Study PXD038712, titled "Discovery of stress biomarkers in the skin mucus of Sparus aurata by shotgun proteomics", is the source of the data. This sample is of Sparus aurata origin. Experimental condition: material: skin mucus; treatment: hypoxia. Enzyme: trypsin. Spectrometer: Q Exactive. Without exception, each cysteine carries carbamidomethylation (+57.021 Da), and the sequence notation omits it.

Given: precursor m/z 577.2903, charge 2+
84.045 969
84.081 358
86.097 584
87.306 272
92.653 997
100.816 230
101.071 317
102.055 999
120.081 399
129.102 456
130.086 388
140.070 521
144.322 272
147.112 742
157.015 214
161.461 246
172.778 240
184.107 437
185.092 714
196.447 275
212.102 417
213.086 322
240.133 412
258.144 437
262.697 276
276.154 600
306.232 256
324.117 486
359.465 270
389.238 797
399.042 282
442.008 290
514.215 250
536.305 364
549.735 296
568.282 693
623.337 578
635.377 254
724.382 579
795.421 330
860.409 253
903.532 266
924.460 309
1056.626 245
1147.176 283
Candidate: QTEATSFLEK
Confidence: near certain, 99%
Competing matches: none
PTMs: none | Chemical formula: C50H80N12O19 | Intensity explained: 58% | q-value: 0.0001 | Neutral mass: 1152.566 Da | Order not fixed by the main ion series: Q1-T2
Annotated peaks:
84.045 969 imm. E-H2O
84.081 358 imm. K-NH3
86.097 584 imm. L/I
87.306 272 ?
92.653 997 ?
100.816 230 ?
101.071 317 a1
102.055 999 imm. E
120.081 399 imm. F
129.102 456 y1-H2O
130.086 388 y1-NH3
140.070 521 ?
144.322 272 ?
147.112 742 y1
157.015 214 ?
161.461 246 ?
172.778 240 ?
184.107 437 ?
185.092 714 ?
196.447 275 ?
212.102 417 b2-H2O
213.086 322 b2-NH3
240.133 412 ?
258.144 437 y2-H2O
262.697 276 ?
276.154 600 y2
306.232 256 ?
324.117 486 ?
359.465 270 ?
389.238 797 y3
399.042 282 ?
442.008 290 ?
514.215 250 b5-NH3
536.305 364 y4
549.735 296 ?
568.282 693 precursor-H2O++
623.337 578 y5
635.377 254 ?
724.382 579 y6
795.421 330 y7
860.409 253 b8-H2O
903.532 266 ?
924.460 309 y8
1056.626 245 ?
1147.176 283 ?